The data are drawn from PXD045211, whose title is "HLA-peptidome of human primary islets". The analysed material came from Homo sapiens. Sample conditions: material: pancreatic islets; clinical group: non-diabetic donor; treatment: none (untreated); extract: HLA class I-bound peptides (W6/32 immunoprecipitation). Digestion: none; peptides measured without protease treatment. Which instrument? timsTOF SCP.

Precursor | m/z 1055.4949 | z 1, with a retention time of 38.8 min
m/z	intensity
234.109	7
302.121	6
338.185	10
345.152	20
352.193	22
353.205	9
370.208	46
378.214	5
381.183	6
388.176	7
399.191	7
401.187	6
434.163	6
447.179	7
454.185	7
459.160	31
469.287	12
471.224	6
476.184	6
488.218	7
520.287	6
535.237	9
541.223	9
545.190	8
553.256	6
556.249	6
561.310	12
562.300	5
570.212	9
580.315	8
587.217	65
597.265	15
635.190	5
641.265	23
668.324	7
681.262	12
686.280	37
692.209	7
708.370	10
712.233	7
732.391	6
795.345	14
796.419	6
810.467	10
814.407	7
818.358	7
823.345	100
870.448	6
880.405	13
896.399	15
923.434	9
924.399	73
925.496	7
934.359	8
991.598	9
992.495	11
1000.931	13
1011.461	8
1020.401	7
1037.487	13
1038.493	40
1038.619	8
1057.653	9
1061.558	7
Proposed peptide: [Gln->pyro-Glu]-QMSEQVHTL
Certainty: firm
Precursor error: +11.6 ppm | Share of listed intensity explained: 54% | Backbone bonds with an ion: 5 of 8 | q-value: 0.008 | From protein: Golgin subfamily A member 2 (GOLGA2, Q08379) | Residues the ladder does not order: Q1-E4
Fragment matches:
234.109	7	unassigned
302.121	6	a3
338.185	10	VHT internal
345.152	20	unassigned
352.193	22	unassigned
353.205	9	unassigned
370.208	46	y3
378.214	5	unassigned
381.183	6	unassigned
388.176	7	unassigned
399.191	7	unassigned
401.187	6	unassigned
434.163	6	unassigned
447.179	7	unassigned
454.185	7	unassigned
459.160	31	b4
469.287	12	y4
471.224	6	unassigned
476.184	6	MSEQ internal
488.218	7	unassigned
520.287	6	unassigned
535.237	9	unassigned
541.223	9	unassigned
545.190	8	unassigned
553.256	6	unassigned
556.249	6	unassigned
561.310	12	unassigned
562.300	5	unassigned
570.212	9	unassigned
580.315	8	y5-NH3
587.217	65	b5
597.265	15	unassigned
635.190	5	unassigned
641.265	23	unassigned
668.324	7	unassigned
681.262	12	unassigned
686.280	37	b6
692.209	7	unassigned
708.370	10	y6-H2O
712.233	7	unassigned
732.391	6	unassigned
795.345	14	a7
796.419	6	unassigned
810.467	10	unassigned
814.407	7	unassigned
818.358	7	unassigned
823.345	100	b7
870.448	6	unassigned
880.405	13	unassigned
896.399	15	a8
923.434	9	unassigned
924.399	73	b8
925.496	7	unassigned
934.359	8	unassigned
991.598	9	unassigned
992.495	11	unassigned
1000.931	13	unassigned
1011.461	8	unassigned
1020.401	7	unassigned
1037.487	13	parent-H2O
1038.493	40	parent-NH3
1038.619	8	unassigned
1057.653	9	unassigned
1061.558	7	unassigned